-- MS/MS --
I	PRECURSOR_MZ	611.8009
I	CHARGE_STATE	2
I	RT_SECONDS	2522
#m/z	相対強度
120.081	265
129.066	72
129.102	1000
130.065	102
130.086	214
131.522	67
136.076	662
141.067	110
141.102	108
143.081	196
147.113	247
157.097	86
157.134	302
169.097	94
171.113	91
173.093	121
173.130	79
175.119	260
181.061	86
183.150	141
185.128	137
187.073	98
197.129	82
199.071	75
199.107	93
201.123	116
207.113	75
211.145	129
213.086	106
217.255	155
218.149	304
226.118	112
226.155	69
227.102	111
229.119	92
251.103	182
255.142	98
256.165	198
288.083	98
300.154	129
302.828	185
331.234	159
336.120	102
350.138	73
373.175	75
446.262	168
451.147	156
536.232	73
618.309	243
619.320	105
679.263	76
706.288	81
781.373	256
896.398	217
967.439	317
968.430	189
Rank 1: AAIADYGDDLAK [near certain]
Modifications: none
Chemical formula: C53H83N13O20
Error: -0.4 ppm
Share of listed intensity explained: 52%
Cleavages seen: 9 of 11
Measured neutral mass: 1221.587 Da
Residues the ladder does not order: G7-D8
Explained peaks:
m/z 147.113: y1
m/z 218.149: y2
m/z 331.234: y3
m/z 446.262: y4
m/z 618.309: y6
m/z 781.373: y7
m/z 896.398: y8
m/z 967.439: y9
m/z 143.081: b2
m/z 256.165: b3
m/z 129.102: y1-H2O
m/z 130.086: y1-NH3
m/z 201.123: y2-NH3
m/z 288.083: internal-GDD
m/z 300.154: internal-IAD
m/z 336.120: internal-DYG
m/z 451.147: internal-DYGD
m/z 136.076: immonium Y

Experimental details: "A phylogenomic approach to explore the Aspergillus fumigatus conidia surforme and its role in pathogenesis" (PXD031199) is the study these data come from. Sample conditions: material: conidial surface peptides (trypsin shaving); medium: potato dextrose agar. The enzyme used for digestion was trypsin. Acquisition instrument: Q Exactive HF.